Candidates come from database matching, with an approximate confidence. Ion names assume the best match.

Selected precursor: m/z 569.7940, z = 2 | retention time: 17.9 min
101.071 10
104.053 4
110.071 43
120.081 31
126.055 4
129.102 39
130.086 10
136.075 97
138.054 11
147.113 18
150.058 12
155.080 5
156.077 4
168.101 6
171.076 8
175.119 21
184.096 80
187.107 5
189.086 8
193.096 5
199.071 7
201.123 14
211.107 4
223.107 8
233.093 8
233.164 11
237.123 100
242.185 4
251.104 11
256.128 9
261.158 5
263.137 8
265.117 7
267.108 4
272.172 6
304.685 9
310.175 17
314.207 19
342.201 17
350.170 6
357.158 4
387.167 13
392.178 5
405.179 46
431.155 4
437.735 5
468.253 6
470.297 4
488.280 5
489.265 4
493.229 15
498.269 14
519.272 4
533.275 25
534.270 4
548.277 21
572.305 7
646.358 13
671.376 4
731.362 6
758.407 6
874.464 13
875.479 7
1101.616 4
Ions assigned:
* 237.123 = a2
* 136.075 = imm. Y
* 405.179 = y4
* 533.275 = y5
* 493.229 = b3
* 874.464 = y7
* 387.167 = y4-H2O
* 646.358 = y6
* 150.058 = y1
* 251.104 = y2
* 256.128 = internal-PGT
* 233.093 = y2-H2O
* 265.117 = b2
* 437.735 = y7^2
* 470.297 = internal-K(succ)LK
* 104.053 = imm. M
* 519.272 = y8^2
First choice: TYK(succ)LKPGTM
Probability correct: 90%
Mods: succinylation on K3 | Calculated mass: 1137.5740 Da | Precursor error: -0.5 ppm | Intensity explained: 41% | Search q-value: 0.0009 | Protein match: Protein NipSnap homolog 1 (Nipsnap1, O55125) | Species: Mus musculus | Observed mass: 1137.573 Da | Order not shown by the fragments: P6-G7

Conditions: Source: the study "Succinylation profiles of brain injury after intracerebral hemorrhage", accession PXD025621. This one is from Mus musculus. Sample conditions: strain: C57BL/6; material: brain tissue; treatment: sham (saline injection); time: 3 days after surgery; extract: succinyllysine-enriched peptides. The peptides come from proteins digested with trypsin. Tandem mass spectra were obtained on Q Exactive HF by means of HCD fragmentation.